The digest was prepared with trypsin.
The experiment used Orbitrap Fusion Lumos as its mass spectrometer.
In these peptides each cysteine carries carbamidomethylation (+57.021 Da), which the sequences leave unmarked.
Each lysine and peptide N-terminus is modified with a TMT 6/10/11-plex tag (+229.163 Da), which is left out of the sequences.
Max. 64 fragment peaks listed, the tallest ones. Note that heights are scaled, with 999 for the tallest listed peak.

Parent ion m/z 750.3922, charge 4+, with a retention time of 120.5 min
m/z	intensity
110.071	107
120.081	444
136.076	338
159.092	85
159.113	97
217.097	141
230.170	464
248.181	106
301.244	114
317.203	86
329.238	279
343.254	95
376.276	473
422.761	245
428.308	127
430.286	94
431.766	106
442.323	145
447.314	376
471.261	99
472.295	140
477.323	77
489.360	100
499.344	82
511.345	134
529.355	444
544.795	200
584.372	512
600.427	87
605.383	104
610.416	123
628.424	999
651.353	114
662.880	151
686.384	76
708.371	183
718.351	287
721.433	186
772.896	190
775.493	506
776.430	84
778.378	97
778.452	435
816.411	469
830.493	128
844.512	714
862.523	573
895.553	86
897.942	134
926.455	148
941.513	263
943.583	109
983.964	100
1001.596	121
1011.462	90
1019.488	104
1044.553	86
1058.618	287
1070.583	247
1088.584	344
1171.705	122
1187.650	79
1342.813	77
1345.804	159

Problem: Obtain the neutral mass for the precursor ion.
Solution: Subtract 1.00728 from the m/z and multiply the result by 4: 2997.540 Da.

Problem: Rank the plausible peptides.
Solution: VVTVFSVADGYSENNVFYGHHAK
Certainty: confident, 99%

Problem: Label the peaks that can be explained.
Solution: 628.424 b4, 844.512 b6-H2O, 862.523 b6, 584.372 y3, 775.493 b5, 376.276 y1, 816.411 y12 2+, 230.170 intact tag, 120.081 imm. F, 529.355 b3, 778.452 y5, 447.314 y2, 1088.584 y7, 136.076 imm. Y, 329.238 b1, 941.513 y6, 544.795 y7 2+, 772.896 y11 2+, 721.433 y4, 708.371 y10 2+, 926.455 y14 2+, 897.942 y13 2+, 511.345 b3-H2O, 428.308 b2, 610.416 b4-H2O, 301.244 a1, 651.353 y9 2+, 943.583 b7-H2O, 110.071 imm. H, 1019.488 y16 2+, 983.964 y15 2+, 471.261 y6 2+, 430.286 y2-NH3, 600.427 a4, 1187.650 y8

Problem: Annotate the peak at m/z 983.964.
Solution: Assignment for m/z 983.964: y15 2+, i.e. the last 15 residues (DGYSENNVFYGHHAK), charge 2+.

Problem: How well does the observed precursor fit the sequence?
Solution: Using the theoretical m/z of 750.3920, one obtains an error of +0.2 ppm.

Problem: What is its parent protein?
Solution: WD repeat domain 1 (WDR1, A0ABI7ZXA9), residues 512 to 534.